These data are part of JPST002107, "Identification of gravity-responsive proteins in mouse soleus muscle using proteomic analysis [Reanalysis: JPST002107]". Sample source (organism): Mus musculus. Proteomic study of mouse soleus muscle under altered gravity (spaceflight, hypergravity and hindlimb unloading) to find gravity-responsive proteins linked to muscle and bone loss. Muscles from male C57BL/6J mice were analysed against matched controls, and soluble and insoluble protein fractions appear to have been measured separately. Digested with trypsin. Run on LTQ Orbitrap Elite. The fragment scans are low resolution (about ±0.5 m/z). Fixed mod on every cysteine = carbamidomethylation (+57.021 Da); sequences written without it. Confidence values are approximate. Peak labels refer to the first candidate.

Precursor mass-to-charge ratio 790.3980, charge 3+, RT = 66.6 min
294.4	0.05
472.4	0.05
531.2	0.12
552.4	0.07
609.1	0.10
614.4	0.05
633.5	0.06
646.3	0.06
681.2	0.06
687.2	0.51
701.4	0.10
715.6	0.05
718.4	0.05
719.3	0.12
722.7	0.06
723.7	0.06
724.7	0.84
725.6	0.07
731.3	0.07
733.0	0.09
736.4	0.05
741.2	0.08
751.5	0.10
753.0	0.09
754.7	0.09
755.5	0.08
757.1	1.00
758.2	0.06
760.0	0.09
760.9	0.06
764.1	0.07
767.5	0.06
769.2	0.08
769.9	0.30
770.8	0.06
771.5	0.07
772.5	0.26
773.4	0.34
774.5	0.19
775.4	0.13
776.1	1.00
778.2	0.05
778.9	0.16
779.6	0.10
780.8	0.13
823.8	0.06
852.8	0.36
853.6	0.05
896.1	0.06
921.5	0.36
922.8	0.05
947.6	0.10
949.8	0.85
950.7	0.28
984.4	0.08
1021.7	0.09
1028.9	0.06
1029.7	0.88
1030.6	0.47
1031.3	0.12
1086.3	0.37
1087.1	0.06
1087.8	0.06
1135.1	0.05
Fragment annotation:
ion	m/z
y6	646.3
y9 +GPF	947.6
y10(2+) +R	552.4
y11(2+) +I	609.1
y13(2+) +NV	715.6
y14(2+) +N	772.5
y15(2+) +C	852.8
y17(2+) +GH	949.8
y18(2+) +C	1029.7
y19(2+) +L	1086.3
y19(3+)	724.7
y20(3+) +P	757.1
Match: TPLCGHCNNVIRGPFLVAMGR - 99%
Molecular formula: C101H165N33O27S3
Calculated monoisotopic mass: 2368.1715 Da
Error: +0.3 ppm
Share of listed intensity explained: 42%
Protein's organism: Mus musculus
Stretches of unproven order: G5-H6, N9-V10, G13-F15, L16-R21